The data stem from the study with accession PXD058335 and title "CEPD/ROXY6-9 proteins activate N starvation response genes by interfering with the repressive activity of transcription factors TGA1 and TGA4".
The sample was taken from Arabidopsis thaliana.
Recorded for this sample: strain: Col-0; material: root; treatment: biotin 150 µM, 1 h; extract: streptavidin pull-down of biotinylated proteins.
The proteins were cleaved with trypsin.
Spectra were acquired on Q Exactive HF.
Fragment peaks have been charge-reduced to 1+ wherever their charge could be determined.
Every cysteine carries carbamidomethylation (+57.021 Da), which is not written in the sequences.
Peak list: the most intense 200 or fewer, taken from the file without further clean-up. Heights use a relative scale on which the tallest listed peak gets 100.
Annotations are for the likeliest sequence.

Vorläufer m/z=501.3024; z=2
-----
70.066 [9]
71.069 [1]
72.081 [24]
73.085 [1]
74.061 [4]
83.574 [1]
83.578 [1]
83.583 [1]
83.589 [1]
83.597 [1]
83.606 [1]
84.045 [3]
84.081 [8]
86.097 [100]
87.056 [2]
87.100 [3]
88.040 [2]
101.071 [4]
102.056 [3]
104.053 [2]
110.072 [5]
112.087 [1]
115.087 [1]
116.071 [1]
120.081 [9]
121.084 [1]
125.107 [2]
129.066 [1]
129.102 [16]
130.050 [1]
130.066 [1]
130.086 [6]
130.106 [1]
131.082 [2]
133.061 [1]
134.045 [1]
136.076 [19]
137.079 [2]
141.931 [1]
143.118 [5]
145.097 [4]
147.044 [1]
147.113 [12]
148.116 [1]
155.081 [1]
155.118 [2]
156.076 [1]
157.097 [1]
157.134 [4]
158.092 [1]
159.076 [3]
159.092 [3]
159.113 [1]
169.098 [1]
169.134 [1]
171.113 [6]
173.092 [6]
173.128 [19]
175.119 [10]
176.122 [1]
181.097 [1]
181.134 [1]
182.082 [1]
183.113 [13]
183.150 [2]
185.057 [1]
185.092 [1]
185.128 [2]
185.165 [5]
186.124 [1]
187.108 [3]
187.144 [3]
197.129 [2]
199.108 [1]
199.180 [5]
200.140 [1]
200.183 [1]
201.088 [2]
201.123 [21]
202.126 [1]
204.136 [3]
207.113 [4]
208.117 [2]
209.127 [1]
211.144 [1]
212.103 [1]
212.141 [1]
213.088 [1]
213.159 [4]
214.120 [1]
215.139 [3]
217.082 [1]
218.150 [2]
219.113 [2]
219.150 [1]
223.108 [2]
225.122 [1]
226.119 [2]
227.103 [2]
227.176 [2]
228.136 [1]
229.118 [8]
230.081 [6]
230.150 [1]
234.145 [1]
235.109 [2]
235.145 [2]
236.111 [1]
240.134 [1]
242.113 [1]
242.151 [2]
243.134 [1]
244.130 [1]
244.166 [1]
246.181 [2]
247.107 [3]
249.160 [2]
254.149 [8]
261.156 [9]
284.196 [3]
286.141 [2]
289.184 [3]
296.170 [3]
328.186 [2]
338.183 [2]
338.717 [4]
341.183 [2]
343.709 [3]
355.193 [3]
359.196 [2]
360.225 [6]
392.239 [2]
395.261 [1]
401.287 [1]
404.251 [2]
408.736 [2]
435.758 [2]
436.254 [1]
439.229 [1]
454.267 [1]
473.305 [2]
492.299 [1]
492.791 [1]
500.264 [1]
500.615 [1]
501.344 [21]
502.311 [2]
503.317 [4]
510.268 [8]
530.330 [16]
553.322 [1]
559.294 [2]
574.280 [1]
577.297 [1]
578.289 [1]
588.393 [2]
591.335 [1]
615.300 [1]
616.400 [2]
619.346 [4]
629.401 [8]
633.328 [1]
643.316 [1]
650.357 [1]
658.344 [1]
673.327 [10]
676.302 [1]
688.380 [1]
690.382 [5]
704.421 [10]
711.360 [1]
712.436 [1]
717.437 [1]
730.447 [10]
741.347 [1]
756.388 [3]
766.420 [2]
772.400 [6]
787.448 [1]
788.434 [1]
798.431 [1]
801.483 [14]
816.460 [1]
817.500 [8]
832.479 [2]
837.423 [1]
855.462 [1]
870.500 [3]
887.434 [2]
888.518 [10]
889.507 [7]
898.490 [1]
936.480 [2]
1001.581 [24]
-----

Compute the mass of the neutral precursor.
1000.590 Da, calculated as (m/z − 1.00728) × 2.

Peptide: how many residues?
11 residues long.

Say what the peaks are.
{"147.113": "y1 +K", "204.136": "y2 +G", "261.156": "y3 +G", "360.225": "y4 +V", "473.305": "y5 +L", "530.330": "y6 +G", "629.401": "y7 +V", "730.447": "y8 +T", "801.483": "y9 +A", "888.518": "y10 +S", "201.123": "b2 +LS", "129.102": "y1-H2O", "130.086": "y1-NH3", "186.124": "y2-H2O", "187.108": "y2-NH3", "244.130": "y3-NH3", "712.436": "y8-H2O", "392.239": "y9-H2O^2", "870.500": "y10-H2O", "435.758": "y10-H2O^2", "436.254": "y10-NH3^2", "183.113": "b2-H2O", "254.149": "b3-H2O", "355.193": "b4-H2O", "454.267": "b5-H2O", "173.128": "a2", "244.166": "a3", "492.299": "parent-H2O^2", "492.791": "parent-NH3^2", "131.082": "int. SA-CO", "143.118": "int. GL-CO", "145.097": "int. AT-CO", "155.081": "int. AT-H2O", "157.097": "int. VG", "159.076": "int. SA", "171.113": "int. GL", "173.092": "int. AT", "185.165": "int. LV-CO", "213.159": "int. LV", "214.120": "int. VGG", "359.196": "int. SATV", "72.081": "imm(V)", "74.061": "imm(T)", "84.081": "imm(K-NH3)", "86.097": "imm(L/I)", "73.085": "imm(V) iso1", "87.100": "imm(L/I) iso1", "148.116": "y1 iso1", "202.126": "b2 iso1"}

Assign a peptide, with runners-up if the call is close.
LSATVGLVGGK (99%)

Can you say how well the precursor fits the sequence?
Against the calculated m/z of 501.3031, the error is -1.4 ppm.